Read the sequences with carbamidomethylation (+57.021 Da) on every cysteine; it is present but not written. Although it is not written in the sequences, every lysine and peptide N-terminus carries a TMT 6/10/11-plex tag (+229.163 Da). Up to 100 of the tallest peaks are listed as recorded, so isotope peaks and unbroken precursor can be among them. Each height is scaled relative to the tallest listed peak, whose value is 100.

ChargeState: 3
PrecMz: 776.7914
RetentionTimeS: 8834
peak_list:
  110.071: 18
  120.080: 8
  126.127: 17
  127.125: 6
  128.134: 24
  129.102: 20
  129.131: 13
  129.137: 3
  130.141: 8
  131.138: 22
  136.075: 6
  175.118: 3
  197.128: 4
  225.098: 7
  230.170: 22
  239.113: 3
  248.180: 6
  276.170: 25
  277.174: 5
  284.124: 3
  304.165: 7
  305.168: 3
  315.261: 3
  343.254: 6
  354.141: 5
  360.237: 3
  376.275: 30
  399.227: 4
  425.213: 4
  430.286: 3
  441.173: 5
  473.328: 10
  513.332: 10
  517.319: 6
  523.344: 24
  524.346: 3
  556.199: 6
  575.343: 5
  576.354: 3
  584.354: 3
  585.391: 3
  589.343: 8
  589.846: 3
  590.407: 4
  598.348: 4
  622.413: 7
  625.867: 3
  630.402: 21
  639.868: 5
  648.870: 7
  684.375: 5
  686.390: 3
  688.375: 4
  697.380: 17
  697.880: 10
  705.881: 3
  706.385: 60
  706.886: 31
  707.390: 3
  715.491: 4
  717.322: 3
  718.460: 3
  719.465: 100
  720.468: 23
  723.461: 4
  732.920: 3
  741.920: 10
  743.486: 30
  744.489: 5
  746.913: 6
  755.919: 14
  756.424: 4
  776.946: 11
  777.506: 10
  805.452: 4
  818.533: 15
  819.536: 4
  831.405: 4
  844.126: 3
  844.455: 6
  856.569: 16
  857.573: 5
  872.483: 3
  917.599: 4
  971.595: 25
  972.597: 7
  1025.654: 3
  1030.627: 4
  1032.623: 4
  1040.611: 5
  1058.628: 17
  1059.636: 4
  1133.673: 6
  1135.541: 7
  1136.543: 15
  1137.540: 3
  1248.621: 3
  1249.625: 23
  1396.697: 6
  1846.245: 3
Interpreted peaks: 376.275 = y1+; 523.344 = y2+; 622.413 = y3+; 719.465 = y4+; 360.237 = y4++; 818.533 = y5+; 917.599 = y6+; 1032.623 = y7+; 1133.673 = y8+; 343.254 = b1+; 430.286 = b2+; 517.319 = b3+; 630.402 = b4+; 743.486 = b5+; 856.569 = b6+; 971.595 = b7+; 1058.628 = b8+; 598.348 = b9++; 648.870 = b10++; 706.385 = b11++; 755.919 = b12++; 805.452 = b13++; 1040.611 = b8-H2O+; 589.343 = b9-H2O++; 639.868 = b10-H2O++; 697.380 = b11-H2O++; 746.913 = b12-H2O++; 315.261 = a1+; 715.491 = a5+; 1030.627 = a8+; 197.128 = internal VP; 225.098 = internal SH; 239.113 = internal HT; 354.141 = internal HTD; 441.173 = internal N(deam)SHT; 110.071 = imm H; 120.080 = imm F; 230.170 = whole tag; 126.127 = tag reporter; 127.125 = tag reporter; 128.134 = tag reporter; 129.131 = tag reporter; 129.137 = tag reporter; 130.141 = tag reporter; 131.138 = tag reporter; 524.346 = y2+ isotope; 589.846 = b9-H2O++ isotope; 697.880 = b11-H2O++ isotope; 706.886 = b11++ isotope; 707.390 = b11++ 2nd isotope; 720.468 = y4+ isotope; 744.489 = b5+ isotope; 756.424 = b12++ isotope; 819.536 = y5+ isotope; 857.573 = b6+ isotope; 972.597 = b7+ isotope; 1059.636 = b8+ isotope
Candidate sequences:
* LSSLLLN(deam)SHTDVVPVFK 99%
Error: +0.7 ppm
Bonds covered: 16 of 16
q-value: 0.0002
From protein: N-acyl-aliphatic-L-amino acid amidohydrolase (GFUS, A0ABI8A0W7)
Protein positions: 122-138
Observed mass: 2327.352 Da
Residues whose order the peaks leave open: none

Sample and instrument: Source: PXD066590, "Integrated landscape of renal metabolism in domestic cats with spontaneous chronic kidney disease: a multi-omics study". The sample derives from Felis catus. Sample details: material: kidney medulla. enzyme=trypsin. Instrument: Orbitrap Fusion Lumos.